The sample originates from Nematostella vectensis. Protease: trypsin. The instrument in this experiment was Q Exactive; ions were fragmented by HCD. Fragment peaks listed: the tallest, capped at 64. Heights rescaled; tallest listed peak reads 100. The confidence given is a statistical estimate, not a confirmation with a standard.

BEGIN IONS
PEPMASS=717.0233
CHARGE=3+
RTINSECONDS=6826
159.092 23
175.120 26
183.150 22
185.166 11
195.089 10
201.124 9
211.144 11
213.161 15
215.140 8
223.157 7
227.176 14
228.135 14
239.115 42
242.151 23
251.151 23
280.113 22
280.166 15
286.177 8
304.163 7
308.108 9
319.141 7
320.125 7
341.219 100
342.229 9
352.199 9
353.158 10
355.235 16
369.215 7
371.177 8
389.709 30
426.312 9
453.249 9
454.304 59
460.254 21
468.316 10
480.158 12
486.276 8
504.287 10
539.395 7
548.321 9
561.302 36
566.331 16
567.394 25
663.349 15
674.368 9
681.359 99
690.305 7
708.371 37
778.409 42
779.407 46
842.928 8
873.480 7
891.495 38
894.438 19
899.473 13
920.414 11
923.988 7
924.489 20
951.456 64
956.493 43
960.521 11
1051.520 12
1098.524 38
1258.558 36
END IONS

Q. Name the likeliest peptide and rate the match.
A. HLTTIDPIC[Carbamidomethyl]FGDAFTGVER, probability 0.99

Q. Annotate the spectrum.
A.
  175.120 y1 +R
  304.163 y2 +E
  460.254 y4 +GV
  561.302 y5 +T
  708.371 y6 +F
  779.407 y7 +A
  894.438 y8 +D
  951.456 y9 +G
  1098.524 y10 +F
  1258.558 y11 +C[Carbamidomethyl]
  251.151 b2 +HL
  352.199 b3 +T
  453.249 b4 +T
  566.331 b5 +I
  681.359 b6 +D
  778.409 b7 +P
  389.709 b7 2+
  891.495 b8 +I
  1051.520 b9 +C[Carbamidomethyl]
  548.321 b5-H2O
  663.349 b6-H2O
  873.480 b8-H2O
  223.157 a2
  183.150 PI-CO internal
  211.144 PI internal
  215.140 LT internal
  280.113 C[Carbamidomethyl]F-CO internal
  308.108 C[Carbamidomethyl]F internal
  320.125 FGD internal
  371.177 PIC[Carbamidomethyl] internal
  480.158 C[Carbamidomethyl]FGD internal

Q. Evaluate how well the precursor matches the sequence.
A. Computed m/z 717.0176, giving +7.9 ppm error.

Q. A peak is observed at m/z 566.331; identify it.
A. m/z: 566.331 | Ion: b5 | Description: the first 5 residues (HLTTI), charge 1+

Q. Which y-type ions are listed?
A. y1, y2, y4, y5, y6, y7, y8, y9, y10 and y11.

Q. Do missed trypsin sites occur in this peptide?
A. No site was missed.